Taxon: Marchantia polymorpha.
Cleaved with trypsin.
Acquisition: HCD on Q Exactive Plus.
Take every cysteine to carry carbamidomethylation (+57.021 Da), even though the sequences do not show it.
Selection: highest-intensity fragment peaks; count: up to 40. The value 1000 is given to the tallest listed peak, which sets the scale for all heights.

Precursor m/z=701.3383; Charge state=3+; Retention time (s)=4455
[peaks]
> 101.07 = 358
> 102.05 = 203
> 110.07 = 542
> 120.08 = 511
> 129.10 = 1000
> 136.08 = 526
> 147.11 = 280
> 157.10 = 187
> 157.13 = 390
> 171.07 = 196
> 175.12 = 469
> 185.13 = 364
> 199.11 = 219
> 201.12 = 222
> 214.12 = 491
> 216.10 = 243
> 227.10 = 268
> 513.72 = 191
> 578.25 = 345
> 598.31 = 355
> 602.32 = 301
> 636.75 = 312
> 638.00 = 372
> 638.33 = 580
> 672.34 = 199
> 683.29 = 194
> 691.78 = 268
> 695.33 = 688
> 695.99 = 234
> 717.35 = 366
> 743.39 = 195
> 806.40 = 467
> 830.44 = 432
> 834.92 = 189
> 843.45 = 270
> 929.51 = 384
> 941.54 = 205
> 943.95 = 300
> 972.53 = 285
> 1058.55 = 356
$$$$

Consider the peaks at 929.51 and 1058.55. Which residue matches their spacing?
The difference is 129.04, which corresponds to glutamate (E), residue mass 129.04.

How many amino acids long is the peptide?
Number of residues: 20.

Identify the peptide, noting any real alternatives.
QSSSTSSEIHEVIDGDLAAR (prob. 99%)

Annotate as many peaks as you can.
y1 (175.12), y6 (602.32), y7 (717.35), y8 (830.44), y9 (929.51), y10 (1058.55), y11^2 (598.31), y15^2 (806.40), y18^2 (943.95), b2 (216.10), b6 (578.25), b10-H2O^2 (513.72), a1 (101.07), parent-H2O^3 (695.33), internal LA-CO (157.13), internal LA (185.13), imm. E (102.05), imm. H (110.07)

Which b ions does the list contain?
b2 and b6.

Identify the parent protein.
Importin N-terminal domain-containing protein (MARPO_0017s0001, A0A2R6XFI5), residues 497 to 516.